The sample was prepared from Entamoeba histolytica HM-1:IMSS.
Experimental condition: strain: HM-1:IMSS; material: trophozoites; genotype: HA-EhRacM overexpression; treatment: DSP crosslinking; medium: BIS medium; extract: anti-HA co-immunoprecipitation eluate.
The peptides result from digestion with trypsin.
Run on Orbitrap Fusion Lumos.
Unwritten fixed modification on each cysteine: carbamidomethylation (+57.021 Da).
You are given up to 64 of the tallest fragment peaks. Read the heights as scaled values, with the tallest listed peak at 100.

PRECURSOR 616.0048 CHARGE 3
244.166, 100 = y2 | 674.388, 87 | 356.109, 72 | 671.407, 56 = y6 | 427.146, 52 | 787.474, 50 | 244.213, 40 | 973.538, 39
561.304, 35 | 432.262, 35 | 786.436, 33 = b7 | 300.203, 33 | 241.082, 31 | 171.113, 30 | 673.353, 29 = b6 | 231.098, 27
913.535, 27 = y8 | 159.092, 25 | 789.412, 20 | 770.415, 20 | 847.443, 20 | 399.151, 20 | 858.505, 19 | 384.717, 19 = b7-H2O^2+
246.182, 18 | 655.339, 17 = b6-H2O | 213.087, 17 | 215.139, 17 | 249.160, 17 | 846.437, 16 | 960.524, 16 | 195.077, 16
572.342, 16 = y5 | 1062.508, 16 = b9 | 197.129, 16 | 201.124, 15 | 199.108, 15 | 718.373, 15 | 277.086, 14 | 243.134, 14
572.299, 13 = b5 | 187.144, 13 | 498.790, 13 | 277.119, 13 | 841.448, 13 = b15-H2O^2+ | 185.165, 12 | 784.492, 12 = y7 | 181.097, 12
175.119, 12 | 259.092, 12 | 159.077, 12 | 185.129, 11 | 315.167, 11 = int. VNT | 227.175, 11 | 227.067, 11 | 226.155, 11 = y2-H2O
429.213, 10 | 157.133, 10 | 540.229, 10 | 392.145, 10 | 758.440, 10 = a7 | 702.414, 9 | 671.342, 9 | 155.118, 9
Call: KNETVTLM(ox)EIVNTLPK [very high, 99%]
Elemental formula: C80H140N20O27S; Precursor error: +0.4 ppm; Intensity explained: 27%; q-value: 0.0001; Protein: Uncharacterized protein (EHI_183160, C4LV89)